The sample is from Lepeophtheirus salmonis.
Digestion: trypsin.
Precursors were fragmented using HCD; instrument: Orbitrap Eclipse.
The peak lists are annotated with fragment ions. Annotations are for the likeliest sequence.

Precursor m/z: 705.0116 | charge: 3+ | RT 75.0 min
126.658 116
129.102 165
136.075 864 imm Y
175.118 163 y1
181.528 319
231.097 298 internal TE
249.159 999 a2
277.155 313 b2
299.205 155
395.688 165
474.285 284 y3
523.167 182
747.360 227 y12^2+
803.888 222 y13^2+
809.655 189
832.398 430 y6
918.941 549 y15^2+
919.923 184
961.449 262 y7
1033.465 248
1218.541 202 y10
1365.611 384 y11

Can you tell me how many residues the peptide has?
The peptide has 17 residues.

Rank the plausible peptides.
YLTELKFDAAEQDDLWR (very high)

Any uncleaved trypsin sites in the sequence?
n = 1; after K6.

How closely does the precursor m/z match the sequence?
Expected m/z 705.0127; deviation -1.6 ppm.

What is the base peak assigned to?
The peak at m/z 249.159 is assigned to a2, which represents the first 2 residues (YL), charge 1+, minus CO.

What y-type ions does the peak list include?
y1, y3, y6, y7, y10, y11, y12, y13 and y15.